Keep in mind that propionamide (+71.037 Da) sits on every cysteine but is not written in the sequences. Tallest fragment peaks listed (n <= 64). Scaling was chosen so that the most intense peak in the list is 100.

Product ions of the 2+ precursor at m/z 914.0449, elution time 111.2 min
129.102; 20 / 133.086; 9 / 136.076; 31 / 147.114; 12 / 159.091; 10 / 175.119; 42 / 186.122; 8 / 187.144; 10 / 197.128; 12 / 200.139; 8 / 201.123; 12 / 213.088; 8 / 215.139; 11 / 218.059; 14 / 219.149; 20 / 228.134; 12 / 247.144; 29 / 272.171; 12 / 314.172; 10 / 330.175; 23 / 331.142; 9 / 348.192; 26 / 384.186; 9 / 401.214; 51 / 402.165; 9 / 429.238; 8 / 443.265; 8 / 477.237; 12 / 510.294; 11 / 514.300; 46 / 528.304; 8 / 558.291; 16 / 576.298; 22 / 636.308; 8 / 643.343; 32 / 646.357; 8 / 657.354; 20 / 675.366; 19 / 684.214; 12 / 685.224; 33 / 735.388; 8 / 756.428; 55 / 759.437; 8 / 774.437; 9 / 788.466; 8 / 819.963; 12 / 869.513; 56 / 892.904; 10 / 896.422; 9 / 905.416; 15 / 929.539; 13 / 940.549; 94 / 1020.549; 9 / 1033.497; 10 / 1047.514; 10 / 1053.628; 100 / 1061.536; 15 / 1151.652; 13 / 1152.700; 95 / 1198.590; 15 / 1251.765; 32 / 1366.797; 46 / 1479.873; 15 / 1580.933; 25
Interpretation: VFTLDVVLALLELPER (highly likely, 90%)
Formula: C86H143N19O24; Monoisotopic mass: 1826.0553 Da; Mass error: +10.9 ppm; Share of listed intensity explained: 69%; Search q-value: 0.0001; Taxon: Homo sapiens; Residues whose order the peaks leave open: V1-F2, P14-E15
Fragment ions:
y1: 175.119
y3: 401.214
y4: 514.300
y5: 643.343
y6: 756.428
y7: 869.513
y8: 940.549
y9: 1053.628
y10: 1152.700
y11: 1251.765
y12: 1366.797
y13: 1479.873
y14: 1580.933
b2: 247.144
b3: 348.192
b5: 576.298
b6: 675.366
b7: 774.437
y3-NH3: 384.186
b3-H2O: 330.175
b4-H2O: 443.265
b5-H2O: 558.291
b6-H2O: 657.354
a2: 219.149
int TL-CO: 187.144
int TL-H2O: 197.128
int TL: 215.139
int DVV: 314.172
int FTLD: 477.237

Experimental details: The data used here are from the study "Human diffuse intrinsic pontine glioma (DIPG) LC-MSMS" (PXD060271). Species sampled: Homo sapiens. Proteins were proteolysed with trypsin. Run on Q Exactive HF, fragmented with HCD.